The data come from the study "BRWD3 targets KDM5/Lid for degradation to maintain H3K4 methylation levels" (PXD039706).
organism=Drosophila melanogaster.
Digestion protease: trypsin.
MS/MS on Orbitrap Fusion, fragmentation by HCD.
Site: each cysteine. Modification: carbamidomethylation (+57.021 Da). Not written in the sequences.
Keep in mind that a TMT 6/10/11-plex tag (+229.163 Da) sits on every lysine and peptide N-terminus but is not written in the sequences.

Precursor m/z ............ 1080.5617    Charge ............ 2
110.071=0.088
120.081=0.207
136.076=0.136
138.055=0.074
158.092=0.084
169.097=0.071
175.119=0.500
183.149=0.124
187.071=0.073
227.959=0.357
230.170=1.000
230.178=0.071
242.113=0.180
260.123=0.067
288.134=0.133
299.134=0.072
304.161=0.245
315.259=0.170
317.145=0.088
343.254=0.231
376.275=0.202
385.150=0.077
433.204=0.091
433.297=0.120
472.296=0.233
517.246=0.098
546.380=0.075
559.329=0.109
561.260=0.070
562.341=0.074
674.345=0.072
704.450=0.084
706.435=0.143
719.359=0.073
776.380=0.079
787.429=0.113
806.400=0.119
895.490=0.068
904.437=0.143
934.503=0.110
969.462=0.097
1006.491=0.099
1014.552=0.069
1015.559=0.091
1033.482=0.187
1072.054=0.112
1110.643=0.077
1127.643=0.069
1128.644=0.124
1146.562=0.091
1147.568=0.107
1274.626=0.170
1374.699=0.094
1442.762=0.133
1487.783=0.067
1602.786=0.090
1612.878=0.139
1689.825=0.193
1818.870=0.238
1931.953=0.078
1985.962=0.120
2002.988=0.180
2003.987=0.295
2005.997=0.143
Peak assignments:
y1 +R: 175.119
y2 +E: 304.161
y3 +E: 433.204
y4 +Q: 561.260
y5 +L: 674.345
y6 +L: 787.429
y8 +QV: 1014.552
y9 +L: 1127.643
b1 +L: 343.254
b2 +E: 472.296
b3 +S: 559.329
b4 +C: 719.359
b5 +G: 776.380
b6 +Q: 904.437
b7 +E: 1033.482
b8 +L: 1146.562
b9 +Q: 1274.626
y1-NH3: 158.092
a1: 315.259
precursor-NH3++: 1072.054
whole tag: 230.170
b8 isotope: 1147.568
What it could be:
#1 LESCGQELQVLLQEER (confidence 0.99)
Elemental formula: C88[13C]4H155N24[15N]O32S
Error: -0.3 ppm
Bond coverage: 15 of 15
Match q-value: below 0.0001
Measured neutral mass: 2159.109 Da
Order not shown by the fragments: none